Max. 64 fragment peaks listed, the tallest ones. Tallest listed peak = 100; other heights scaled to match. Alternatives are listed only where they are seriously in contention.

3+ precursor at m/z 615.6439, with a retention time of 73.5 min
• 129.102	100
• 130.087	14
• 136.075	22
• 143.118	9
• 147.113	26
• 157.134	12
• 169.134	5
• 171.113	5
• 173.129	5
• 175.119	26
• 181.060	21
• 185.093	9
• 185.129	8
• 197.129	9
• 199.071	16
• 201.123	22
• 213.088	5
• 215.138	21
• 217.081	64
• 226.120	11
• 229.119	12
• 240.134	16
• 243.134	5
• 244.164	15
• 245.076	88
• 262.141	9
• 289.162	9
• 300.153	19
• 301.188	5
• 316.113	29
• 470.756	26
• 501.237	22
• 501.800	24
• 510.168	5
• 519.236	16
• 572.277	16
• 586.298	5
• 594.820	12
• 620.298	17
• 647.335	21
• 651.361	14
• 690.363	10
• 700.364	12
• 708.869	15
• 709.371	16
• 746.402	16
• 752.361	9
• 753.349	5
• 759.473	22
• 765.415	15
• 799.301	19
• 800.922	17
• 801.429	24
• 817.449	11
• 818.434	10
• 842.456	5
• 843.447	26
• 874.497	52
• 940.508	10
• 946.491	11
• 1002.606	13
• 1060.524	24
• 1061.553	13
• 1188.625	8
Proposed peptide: DEALDIKNEAVKQQ[Deamidated]DK
ID confidence: 50%
Could also be: DEALDIKNEAVKQ[Deamidated]QDK, 45%
Positional isomers that this scan does not fully resolve.
Assigned peaks (best match): 129.102 -> y1-H2O | 130.087 -> y1-NH3 | 147.113 -> y1 | 217.081 -> a2 | 245.076 -> b2 | 262.141 -> y2 | 300.153 -> internal ALD | 316.113 -> b3 | 501.237 -> y4-H2O | 519.236 -> y4 | 586.298 -> y10-NH3^2+ | 594.820 -> y10^2+ | 647.335 -> y5 | 651.361 -> y11^2+ | 700.364 -> y12-NH3^2+ | 708.869 -> y12^2+ | 709.371 -> y12^2+ iso1 | 746.402 -> y6 | 765.415 -> y13^2+ | 800.922 -> y14^2+ | 801.429 -> y14^2+ iso1 | 817.449 -> y7 | 946.491 -> y8 | 1060.524 -> y9 | 1188.625 -> y10

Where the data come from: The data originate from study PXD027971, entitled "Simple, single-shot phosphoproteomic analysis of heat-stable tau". Species in the dataset: Macaca mulatta and Rattus norvegicus. The proteins underwent trypsin digestion. Measured on Q Exactive.